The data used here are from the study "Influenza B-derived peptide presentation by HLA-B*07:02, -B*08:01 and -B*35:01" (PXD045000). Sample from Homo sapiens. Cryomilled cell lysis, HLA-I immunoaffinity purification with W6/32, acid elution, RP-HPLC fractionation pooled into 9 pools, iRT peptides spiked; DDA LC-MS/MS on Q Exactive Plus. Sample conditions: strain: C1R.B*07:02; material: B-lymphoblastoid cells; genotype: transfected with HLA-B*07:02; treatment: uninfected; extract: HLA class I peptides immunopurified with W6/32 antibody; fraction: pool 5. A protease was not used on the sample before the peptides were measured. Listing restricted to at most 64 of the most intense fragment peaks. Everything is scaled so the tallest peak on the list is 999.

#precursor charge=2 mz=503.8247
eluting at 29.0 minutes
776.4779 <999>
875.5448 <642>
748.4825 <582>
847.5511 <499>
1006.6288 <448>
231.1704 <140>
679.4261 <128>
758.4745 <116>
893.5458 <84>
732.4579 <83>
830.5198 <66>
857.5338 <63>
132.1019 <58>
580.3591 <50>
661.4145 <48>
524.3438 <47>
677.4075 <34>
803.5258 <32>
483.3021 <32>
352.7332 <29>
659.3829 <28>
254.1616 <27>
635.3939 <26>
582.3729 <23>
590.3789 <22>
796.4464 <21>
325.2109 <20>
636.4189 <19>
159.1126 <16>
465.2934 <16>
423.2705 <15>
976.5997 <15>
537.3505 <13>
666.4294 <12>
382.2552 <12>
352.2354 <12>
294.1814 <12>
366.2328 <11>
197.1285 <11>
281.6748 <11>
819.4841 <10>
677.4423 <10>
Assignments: b7 776.4779 | b8 875.5448 | a7 748.4825 | a8 847.5511 | y2 231.1704 | b7-H2O 758.4745 | b8-H2O 857.5338 | y1 132.1019 | b5 580.3591 | y5 524.3438 | b6 677.4075 | b4 483.3021 | b2 254.1616 | b4-H2O 465.2934 | b3 382.2552 | internal PPV 294.1814 | internal PV 197.1285 | b5-H2O^2 281.6748
First choice: RPKTPPVVI (99%)
Chemical formula: C47H83N13O11
Monoisotopic mass: 1005.6335 Da
Precursor error: +1.3 ppm
Bond coverage: 7 of 8
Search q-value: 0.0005
Protein match: Synapse-associated protein 1 (SYAP1, Q96A49)
Location: 245-253
Taxon: Homo sapiens
Residues the ladder does not order: R1-P2